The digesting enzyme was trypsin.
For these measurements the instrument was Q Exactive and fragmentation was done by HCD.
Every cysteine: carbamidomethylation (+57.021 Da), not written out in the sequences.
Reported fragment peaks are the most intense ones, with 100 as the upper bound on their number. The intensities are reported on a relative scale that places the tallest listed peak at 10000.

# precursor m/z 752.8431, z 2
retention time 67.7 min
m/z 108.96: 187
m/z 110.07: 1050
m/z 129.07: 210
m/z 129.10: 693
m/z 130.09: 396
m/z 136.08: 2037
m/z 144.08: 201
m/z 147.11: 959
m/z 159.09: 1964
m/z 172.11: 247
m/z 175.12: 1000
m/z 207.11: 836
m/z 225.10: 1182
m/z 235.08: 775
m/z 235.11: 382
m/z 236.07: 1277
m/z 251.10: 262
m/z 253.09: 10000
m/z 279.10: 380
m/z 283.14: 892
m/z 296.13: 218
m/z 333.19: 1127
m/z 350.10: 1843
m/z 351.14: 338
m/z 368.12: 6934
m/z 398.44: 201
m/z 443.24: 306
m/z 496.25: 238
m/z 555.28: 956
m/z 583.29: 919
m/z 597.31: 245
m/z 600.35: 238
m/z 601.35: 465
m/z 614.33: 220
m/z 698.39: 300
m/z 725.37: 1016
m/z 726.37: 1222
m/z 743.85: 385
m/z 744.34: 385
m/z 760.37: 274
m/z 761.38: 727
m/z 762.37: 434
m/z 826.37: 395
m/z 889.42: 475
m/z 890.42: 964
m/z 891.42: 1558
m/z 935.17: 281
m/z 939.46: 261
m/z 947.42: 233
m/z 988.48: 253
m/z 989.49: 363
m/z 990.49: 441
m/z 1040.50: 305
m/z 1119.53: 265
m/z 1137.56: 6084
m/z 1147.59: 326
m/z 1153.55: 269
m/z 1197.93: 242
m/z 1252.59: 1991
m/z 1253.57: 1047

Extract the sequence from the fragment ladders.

Precursor m/z 752.8431, charge 2+, neutral mass 1503.672 Da.

y ions: C-terminus first, starting mass water plus a proton (19.018):
y1 147.11: +128.09 = K
y2 333.19: +186.08 = W
y3 496.25: +163.06 = Y
y4 583.29: +87.04 = S
y6 826.37: +243.08 = a gap that fits D + Q, or E + N (order open)
y7 939.46: +113.09 = L/I
y8 1040.50: +101.04 = T
y9 1137.56: +97.06 = P
y10 1252.59: +115.03 = D
Gap from the last y ion to MH+: 252.09 = a gap that fits D + H (order open)

b-ion series, N-terminus onward, starting at 1.007 (a proton):
b2 253.09: +252.08 = a gap that fits D + H (order open)
b3 368.12: +115.03 = D

These singly charged ions give only part of the sequence: {252.08}DPTL{243.08}SYWK. Leu and Ile weigh the same, so both are written L.

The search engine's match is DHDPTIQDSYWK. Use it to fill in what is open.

DH accounts for the 252.08 gap (calc. 252.086).
QD accounts for the 243.08 gap (calc. 243.086).
Whole peptide: calculated 1503.663 Da, measured 1503.672.

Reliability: very high, 99%
Interpreted peaks:
110.07	imm. H
129.10	y1-H2O
130.09	y1-NH3
136.08	imm. Y
147.11	y1
159.09	imm. W
225.10	a2
235.08	b2-H2O
251.10	int(SY)
253.09	b2
333.19	y2
368.12	b3
496.25	y3
555.28	int(PTIQD)
583.29	y4
826.37	y6
939.46	y7
1040.50	y8
1137.56	y9
1252.59	y10